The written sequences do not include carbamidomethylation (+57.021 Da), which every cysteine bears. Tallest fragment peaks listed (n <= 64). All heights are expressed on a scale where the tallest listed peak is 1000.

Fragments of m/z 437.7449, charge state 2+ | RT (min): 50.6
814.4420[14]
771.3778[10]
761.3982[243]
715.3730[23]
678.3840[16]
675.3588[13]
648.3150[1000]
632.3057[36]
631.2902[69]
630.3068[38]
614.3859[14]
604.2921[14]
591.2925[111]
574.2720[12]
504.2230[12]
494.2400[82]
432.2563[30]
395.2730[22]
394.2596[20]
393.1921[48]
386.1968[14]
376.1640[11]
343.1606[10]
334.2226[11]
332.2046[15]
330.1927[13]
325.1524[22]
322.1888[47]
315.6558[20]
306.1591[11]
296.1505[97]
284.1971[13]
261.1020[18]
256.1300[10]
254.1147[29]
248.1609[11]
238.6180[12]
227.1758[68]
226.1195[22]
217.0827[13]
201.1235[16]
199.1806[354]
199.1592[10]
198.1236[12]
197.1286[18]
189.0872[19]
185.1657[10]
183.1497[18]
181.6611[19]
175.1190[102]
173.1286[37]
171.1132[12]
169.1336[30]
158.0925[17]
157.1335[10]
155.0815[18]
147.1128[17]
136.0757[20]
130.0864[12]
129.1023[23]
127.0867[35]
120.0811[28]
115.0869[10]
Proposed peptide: ILGPTSMR [99%]
PTMs: none
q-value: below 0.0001
Stretches of unproven order: none
Labelled peaks: internal GP-CO = 127.0867 | internal GP = 155.0815 | y1-NH3 = 158.0925 | internal LG = 171.1132 | y1 = 175.1190 | internal TS = 189.0872 | a2 = 199.1806 | b2 = 227.1758 | y4-H2O++ = 238.6180 | internal GPT = 256.1300 | b3 = 284.1971 | y5++ = 296.1505 | y2 = 306.1591 | y6-H2O++ = 315.6558 | internal GPTS = 343.1606 | y3-NH3 = 376.1640 | y3 = 393.1921 | y4 = 494.2400 | y5-NH3 = 574.2720 | y5 = 591.2925 | y6-H2O = 630.3068 | y6-NH3 = 631.2902 | y6 = 648.3150 | y7 = 761.3982

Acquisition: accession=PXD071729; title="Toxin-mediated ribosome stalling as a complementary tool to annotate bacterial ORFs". Organism(s): Mycobacterium tuberculosis H37Rv. The enzyme used for digestion was trypsin. Measured on Orbitrap Eclipse.